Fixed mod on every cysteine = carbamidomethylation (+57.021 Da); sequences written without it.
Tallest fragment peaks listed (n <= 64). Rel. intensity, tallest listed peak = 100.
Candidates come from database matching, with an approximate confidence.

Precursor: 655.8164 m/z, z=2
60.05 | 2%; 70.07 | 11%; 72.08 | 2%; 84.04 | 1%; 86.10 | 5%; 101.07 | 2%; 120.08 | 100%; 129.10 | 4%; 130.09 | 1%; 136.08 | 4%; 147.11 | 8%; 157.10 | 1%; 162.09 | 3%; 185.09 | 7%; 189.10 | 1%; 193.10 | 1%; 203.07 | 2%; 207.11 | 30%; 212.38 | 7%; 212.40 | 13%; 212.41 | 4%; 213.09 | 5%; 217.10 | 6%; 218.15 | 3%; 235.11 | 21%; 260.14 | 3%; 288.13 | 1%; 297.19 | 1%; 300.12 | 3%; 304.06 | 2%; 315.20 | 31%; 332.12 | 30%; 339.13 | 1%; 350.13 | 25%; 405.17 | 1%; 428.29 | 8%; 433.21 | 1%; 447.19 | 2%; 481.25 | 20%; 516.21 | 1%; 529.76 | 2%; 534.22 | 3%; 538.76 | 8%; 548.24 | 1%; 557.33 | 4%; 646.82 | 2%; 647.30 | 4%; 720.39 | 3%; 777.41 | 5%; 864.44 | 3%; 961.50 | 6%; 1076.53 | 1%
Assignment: FSDPSGYELPAK - secure, 99%
Calculated monoisotopic mass: 1309.6190 Da | Mass error: -0.6 ppm | Explained intensity: 90% | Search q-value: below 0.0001 | Protein: Aconitate hydratase, mitochondrial (CNAG_01137, J9VL89) | Organism: Cryptococcus neoformans | Precursor neutral mass: 1309.618 Da
Fragment annotation:
60.05 | 2% immonium S; 70.07 | 11% immonium P; 72.08 | 2% none; 84.04 | 1% immonium E-H2O; 86.10 | 5% immonium L/I; 101.07 | 2% none; 120.08 | 100% immonium F; 129.10 | 4% y1-H2O; 130.09 | 1% y1-NH3; 136.08 | 4% immonium Y; 147.11 | 8% y1; 157.10 | 1% int. PS-CO; 162.09 | 3% none; 185.09 | 7% int. PS; 189.10 | 1% none; 193.10 | 1% none; 203.07 | 2% int. SD; 207.11 | 30% a2; 212.38 | 7% none; 212.40 | 13% none; 212.41 | 4% none; 213.09 | 5% int. DP; 217.10 | 6% b2-H2O; 218.15 | 3% y2; 235.11 | 21% b2; 260.14 | 3% none; 288.13 | 1% none; 297.19 | 1% y3-H2O; 300.12 | 3% int. SDP; 304.06 | 2% none; 315.20 | 31% y3; 332.12 | 30% b3-H2O; 339.13 | 1% none; 350.13 | 25% b3; 405.17 | 1% int. PSGY; 428.29 | 8% y4; 433.21 | 1% none; 447.19 | 2% b4; 481.25 | 20% y9++; 516.21 | 1% b5-H2O; 529.76 | 2% y10-H2O++; 534.22 | 3% b5; 538.76 | 8% y10++; 548.24 | 1% none; 557.33 | 4% y5; 646.82 | 2% precursor-H2O++; 647.30 | 4% precursor-NH3++; 720.39 | 3% y6; 777.41 | 5% y7; 864.44 | 3% y8; 961.50 | 6% y9; 1076.53 | 1% y10

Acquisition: Sample organism: Cryptococcus neoformans VNI. Sample details: strain: clinical isolate 2807 (VNI); material: cytoplasmic protein extract of yeast cells; medium: minimal medium. Peptides were produced with trypsin as the protease. Tandem mass spectra were obtained on Q Exactive HF.